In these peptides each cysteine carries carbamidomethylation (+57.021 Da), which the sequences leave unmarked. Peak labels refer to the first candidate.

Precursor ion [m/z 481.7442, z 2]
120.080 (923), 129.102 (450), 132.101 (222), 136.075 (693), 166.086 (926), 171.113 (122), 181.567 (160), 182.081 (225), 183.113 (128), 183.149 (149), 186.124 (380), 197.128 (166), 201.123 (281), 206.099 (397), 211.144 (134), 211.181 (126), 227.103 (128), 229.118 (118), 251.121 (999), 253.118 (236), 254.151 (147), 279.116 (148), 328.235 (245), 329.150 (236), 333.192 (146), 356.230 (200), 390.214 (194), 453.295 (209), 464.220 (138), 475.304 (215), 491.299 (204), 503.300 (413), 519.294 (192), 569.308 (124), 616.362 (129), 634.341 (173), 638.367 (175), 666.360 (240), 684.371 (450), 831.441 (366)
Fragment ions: a2 (251.121), y1 (166.086), Imm-F (120.080), Imm-Y (136.075), y6 (684.371), internal GK (186.124), y7 (831.441), y2 (329.150), internal GKGI (356.230), internal FGKG (390.214), b6 (634.341), b2 (279.116), internal FGK (333.192), internal GI (171.113)
Matches:
* MFGKGIYF [0.99]
PTMs: none | Calculated monoisotopic mass: 961.4732 Da | Precursor mass error: +0.7 ppm | Intensity explained: 53% | Bonds covered: 4 of 7 | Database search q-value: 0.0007 | Neutral mass: 961.474 Da | Residues the ladder does not order: G3-I6

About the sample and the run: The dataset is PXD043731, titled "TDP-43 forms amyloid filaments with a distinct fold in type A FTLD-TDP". The sample derives from Homo sapiens. Digested with chymotrypsin. Note that the data were acquired on Orbitrap Eclipse with HCD fragmentation.